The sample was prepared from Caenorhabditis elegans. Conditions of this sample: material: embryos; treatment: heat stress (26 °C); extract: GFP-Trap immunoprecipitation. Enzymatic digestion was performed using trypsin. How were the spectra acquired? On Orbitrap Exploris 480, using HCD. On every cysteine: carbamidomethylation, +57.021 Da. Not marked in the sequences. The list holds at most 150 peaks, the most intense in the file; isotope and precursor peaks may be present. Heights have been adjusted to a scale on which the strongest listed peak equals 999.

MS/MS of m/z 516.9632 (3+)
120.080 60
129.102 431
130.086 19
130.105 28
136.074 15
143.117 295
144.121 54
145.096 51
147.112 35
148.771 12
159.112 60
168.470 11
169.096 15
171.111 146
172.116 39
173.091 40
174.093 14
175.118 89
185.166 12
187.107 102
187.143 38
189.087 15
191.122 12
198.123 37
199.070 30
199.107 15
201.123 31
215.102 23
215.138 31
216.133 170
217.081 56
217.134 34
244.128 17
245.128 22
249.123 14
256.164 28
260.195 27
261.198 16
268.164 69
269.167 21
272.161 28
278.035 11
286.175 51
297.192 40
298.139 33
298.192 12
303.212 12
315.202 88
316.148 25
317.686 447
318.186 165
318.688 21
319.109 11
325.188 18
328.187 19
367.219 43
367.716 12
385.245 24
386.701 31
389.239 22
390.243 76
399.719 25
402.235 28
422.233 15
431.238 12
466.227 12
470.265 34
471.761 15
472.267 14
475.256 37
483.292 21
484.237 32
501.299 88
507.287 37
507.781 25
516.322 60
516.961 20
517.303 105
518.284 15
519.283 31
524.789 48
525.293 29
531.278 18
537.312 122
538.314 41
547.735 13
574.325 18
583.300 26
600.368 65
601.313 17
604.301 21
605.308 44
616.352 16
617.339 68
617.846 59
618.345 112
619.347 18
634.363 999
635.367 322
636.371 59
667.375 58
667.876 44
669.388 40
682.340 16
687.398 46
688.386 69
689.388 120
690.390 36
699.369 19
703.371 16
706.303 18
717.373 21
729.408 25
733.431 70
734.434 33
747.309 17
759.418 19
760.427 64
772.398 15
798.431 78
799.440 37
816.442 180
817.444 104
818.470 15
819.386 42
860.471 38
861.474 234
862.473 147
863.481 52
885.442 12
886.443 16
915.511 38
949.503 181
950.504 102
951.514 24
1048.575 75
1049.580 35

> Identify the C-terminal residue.
Arginine, symbol R.

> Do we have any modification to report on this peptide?
No modification to report.

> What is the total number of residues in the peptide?
Length: 14 residues.

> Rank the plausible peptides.
1) SKVSVVSEVPFSKR: 0.99

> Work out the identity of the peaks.
120.08 immonium F, 159.11 internal VS-CO, 169.10 internal VS-H2O, 175.12 y1, 187.11 internal VS, 189.09 internal SE-CO, 198.12 b2-H2O, 199.07 internal SE-H2O, 199.11 b2-NH3, 216.13 b2, 217.08 internal SE, 217.13 internal PF-CO, 245.13 internal PF, 268.16 internal VSV-H2O, 269.17 internal VSV-H2O M+1, 286.18 internal VSV, 297.19 b3-H2O, 298.14 internal VSE-H2O, 303.21 y2, 315.20 b3, 316.15 internal VSE, 317.69 y5++, 318.19 y5++ M+1, 318.69 y5++ M+2, 367.22 y6++, 385.25 internal VSVV, 390.24 y3, 399.72 b8-H2O++, 402.24 b4, 475.26 y8++, 483.29 b5-H2O, 501.30 b5, 516.96 p+++, 524.79 y9++, 525.29 y9++ M+1, 537.31 y4, 538.31 y4 M+1, 574.33 y10++, 600.37 b6, 616.35 y5-H2O, 617.34 y5-NH3, 634.36 y5, 635.37 y5 M+1, 636.37 y5 M+2, 667.38 y12++, 667.88 y12++ M+1, 669.39 b7-H2O, 687.40 b7, 733.43 y6, 734.43 y6 M+1, 798.43 b8-H2O, 799.44 b8-H2O M+1, 816.44 b8, 817.44 b8 M+1, 915.51 b9, 949.50 y8, 950.50 y8 M+1, 951.51 y8 M+2, 1048.58 y9, 1049.58 y9 M+1